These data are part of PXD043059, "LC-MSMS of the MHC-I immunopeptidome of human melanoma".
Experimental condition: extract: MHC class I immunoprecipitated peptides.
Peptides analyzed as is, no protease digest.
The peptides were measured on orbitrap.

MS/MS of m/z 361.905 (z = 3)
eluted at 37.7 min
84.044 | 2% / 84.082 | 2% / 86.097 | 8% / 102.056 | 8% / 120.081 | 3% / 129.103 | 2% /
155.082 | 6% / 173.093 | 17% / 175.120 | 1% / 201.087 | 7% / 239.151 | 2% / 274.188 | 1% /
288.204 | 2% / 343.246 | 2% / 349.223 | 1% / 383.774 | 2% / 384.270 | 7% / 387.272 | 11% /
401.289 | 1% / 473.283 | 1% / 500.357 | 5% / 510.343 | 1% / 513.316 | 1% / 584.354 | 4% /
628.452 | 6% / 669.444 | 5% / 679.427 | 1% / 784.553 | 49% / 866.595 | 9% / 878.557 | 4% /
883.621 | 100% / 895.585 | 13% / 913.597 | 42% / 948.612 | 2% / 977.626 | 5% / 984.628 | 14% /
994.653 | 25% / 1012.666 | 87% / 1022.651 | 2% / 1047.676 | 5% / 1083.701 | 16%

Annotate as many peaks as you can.
y2 274.19
y3 387.27
y4 500.36
y5 628.45
y6 784.55
y7 883.62
y8 1012.67
b2 201.09
b5 584.35
b6^2 349.22
y6-NH3^2 384.27
y7-NH3 866.60
y8-H2O 994.65
b6-H2O 679.43
b8-H2O 948.61
a2 173.09
precursor 1083.70
int. EVRK 513.32
imm E-H2O 84.04
imm K-NH3 84.08
imm L/I 86.10
imm E 102.06

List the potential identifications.
AEVRKIIRV 99%

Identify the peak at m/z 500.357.
m/z 500.357: y4, the last 4 residues (IIRV), charge 1+.

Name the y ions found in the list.
y2, y3, y4, y5, y6, y7 and y8.

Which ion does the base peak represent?
That peak, m/z 883.621, is y7: the last 7 residues (VRKIIRV), charge 1+.

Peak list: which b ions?
b2, b5 and b6.